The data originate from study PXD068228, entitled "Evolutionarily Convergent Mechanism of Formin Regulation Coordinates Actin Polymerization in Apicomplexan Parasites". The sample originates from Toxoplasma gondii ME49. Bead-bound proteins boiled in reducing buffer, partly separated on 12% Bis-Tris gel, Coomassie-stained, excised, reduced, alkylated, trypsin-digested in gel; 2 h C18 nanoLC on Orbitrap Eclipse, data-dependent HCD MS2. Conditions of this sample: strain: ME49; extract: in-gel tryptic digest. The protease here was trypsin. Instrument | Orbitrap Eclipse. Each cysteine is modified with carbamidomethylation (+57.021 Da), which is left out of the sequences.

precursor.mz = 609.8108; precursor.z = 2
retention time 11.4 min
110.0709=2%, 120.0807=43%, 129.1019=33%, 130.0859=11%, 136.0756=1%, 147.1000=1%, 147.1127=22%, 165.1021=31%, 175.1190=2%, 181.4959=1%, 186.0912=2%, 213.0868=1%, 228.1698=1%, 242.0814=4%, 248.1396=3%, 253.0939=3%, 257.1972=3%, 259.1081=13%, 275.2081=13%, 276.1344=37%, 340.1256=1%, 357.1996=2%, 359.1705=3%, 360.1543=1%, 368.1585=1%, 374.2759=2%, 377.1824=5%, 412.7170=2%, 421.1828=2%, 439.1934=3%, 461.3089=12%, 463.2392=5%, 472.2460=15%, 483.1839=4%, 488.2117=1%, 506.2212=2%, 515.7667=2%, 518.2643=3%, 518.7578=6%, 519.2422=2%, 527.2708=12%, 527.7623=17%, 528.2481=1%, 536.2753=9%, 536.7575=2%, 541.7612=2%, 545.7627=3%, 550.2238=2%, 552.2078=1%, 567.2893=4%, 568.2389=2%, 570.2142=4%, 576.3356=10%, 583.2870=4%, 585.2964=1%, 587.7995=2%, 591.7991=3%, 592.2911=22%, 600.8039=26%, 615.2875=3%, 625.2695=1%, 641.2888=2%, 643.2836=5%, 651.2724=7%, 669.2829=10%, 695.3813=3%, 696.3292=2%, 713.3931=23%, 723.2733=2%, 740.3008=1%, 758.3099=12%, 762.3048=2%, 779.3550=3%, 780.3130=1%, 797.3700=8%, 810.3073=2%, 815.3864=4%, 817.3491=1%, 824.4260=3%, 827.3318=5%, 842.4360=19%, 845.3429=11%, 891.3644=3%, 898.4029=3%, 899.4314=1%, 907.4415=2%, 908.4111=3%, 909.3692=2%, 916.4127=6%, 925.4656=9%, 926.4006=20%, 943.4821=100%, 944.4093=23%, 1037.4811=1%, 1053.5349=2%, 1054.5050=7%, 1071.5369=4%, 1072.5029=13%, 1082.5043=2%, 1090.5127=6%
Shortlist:
- FQTEHDSVKK, probability 99%
PTMs: none
Elemental formula: C53H83N15O18
Share of listed intensity explained: 76%
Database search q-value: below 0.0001
From protein: Kinesin heavy chain, putative (TGME49_273560, A0A125YU28)
Species: Toxoplasma gondii
Measured neutral mass: 1217.607 Da
Stretches of unproven order: none
Matched peaks: 110.0709 [imm. H], 120.0807 [imm. F], 129.1019 [y1-H2O], 130.0859 [y1-NH3], 147.1127 [y1], 228.1698 [VK internal], 248.1396 [a2], 253.0939 [HD internal], 257.1972 [y2-H2O], 259.1081 [b2-NH3], 275.2081 [y2], 276.1344 [b2], 340.1256 [HDS internal], 357.1996 [y6(2+)], 359.1705 [b3-H2O], 360.1543 [b3-NH3], 368.1585 [TEH internal], 374.2759 [y3], 377.1824 [b3], 412.7170 [y7-H2O(2+)], 439.1934 [HDSV internal], 461.3089 [y4], 463.2392 [y8-H2O(2+)], 472.2460 [y8(2+)], 483.1839 [TEHD internal], 488.2117 [b4-H2O], 506.2212 [b4], 527.2708 [y9-H2O(2+)], 527.7623 [y9-NH3(2+)], 528.2481 [b9-NH3(2+)], 536.2753 [y9(2+)], 536.7575 [b9(2+)], 576.3356 [y5], 600.8039 [prec-H2O(2+)], 615.2875 [a5], 625.2695 [b5-H2O], 643.2836 [b5], 695.3813 [y6-H2O], 713.3931 [y6], 740.3008 [b6-H2O], 758.3099 [b6], 817.3491 [a7], 824.4260 [y7-H2O], 827.3318 [b7-H2O], 842.4360 [y7], 845.3429 [b7], 916.4127 [a8], 925.4656 [y8-H2O], 926.4006 [b8-H2O], 943.4821 [y8], 944.4093 [b8], 1053.5349 [y9-H2O], 1071.5369 [y9], 1072.5029 [b9]